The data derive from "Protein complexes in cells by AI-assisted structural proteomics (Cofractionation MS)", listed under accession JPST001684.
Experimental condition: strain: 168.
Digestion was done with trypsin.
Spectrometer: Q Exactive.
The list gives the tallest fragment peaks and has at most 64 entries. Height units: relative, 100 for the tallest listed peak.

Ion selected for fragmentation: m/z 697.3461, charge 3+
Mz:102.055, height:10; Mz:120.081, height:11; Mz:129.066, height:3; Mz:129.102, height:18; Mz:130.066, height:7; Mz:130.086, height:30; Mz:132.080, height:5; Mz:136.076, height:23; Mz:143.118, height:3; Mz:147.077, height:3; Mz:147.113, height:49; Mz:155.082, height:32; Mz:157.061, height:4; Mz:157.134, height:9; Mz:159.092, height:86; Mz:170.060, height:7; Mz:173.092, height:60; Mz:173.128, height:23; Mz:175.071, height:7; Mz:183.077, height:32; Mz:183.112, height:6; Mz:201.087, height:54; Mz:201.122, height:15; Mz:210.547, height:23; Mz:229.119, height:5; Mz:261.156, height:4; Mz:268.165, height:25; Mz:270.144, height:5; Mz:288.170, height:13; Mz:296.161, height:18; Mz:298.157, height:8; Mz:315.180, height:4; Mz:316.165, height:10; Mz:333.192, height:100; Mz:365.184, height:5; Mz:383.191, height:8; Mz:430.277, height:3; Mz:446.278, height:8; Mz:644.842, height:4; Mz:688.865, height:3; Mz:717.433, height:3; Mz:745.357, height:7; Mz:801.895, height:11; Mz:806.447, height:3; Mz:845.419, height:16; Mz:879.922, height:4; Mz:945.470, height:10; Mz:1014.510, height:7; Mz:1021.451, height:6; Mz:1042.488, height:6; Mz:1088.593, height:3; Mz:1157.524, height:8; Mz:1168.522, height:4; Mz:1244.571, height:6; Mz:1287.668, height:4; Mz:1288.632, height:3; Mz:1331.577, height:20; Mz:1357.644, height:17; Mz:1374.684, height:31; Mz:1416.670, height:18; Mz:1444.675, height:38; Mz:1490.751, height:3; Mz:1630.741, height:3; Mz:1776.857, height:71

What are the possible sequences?
EAISSIDSPYRDFYIWK
Conf.: 0.99

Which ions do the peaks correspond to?
102.06 -> a1, 120.08 -> Imm-F, 129.10 -> y1-H2O, 130.09 -> y1-NH3, 136.08 -> Imm-Y, 147.08 -> internal SS-CO, 147.11 -> y1, 157.06 -> internal SS-H2O, 159.09 -> Imm-W, 173.09 -> a2, 173.13 -> internal IS-CO, 175.07 -> internal SS, 183.08 -> b2-H2O, 183.11 -> internal IS-H2O, 201.09 -> b2, 201.12 -> internal IS, 229.12 -> internal ID, 296.16 -> b3-H2O, 315.18 -> y2-H2O, 316.17 -> y2-NH3, 333.19 -> y2, 383.19 -> b4-H2O, 446.28 -> y3, 745.36 -> y11(2+), 801.90 -> y12(2+), 845.42 -> y13(2+), 879.92 -> y14-H2O(2+), 945.47 -> y15(2+), 1287.67 -> y9, 1357.64 -> y10-NH3, 1374.68 -> y10, 1776.86 -> y14

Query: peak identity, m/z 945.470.
The signal at m/z 945.470 is annotated y15(2+): the last 15 residues (ISSIDSPYRDFYIWK), charge 2+.

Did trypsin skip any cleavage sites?
The peptide has 1, after R11.